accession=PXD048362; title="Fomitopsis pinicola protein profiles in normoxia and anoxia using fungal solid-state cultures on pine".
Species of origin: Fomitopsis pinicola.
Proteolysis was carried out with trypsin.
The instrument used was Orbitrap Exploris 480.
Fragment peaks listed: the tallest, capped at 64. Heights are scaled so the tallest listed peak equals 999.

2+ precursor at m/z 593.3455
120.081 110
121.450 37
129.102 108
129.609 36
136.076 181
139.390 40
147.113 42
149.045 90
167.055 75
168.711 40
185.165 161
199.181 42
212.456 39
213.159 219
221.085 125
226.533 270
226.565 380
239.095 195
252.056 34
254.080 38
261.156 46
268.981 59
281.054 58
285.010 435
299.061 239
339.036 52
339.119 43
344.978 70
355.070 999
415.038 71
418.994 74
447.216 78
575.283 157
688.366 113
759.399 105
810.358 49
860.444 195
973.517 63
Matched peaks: y1+ +K at 147.113 | y3+ +GG at 261.156 | y5+ +GE at 447.216 | y7+ +GA at 575.283 | y8+ +L at 688.366 | y9+ +A at 759.399 | y10+ +T at 860.444 | y11+ +I at 973.517 | b2+ +VL at 213.159 | y1-H2O+ at 129.102 | a2+ at 185.165
Peptide matches:
#1 VLITALGAGEGGK 0.99
Elemental formula: C52H92N14O17
Theoretical neutral mass: 1184.6765 Da
Error: -0.0 ppm
Cleavages seen: 8 of 12
Precursor neutral mass: 1184.676 Da
Order taken from the database: V1-L2, G7-A8, G9-E10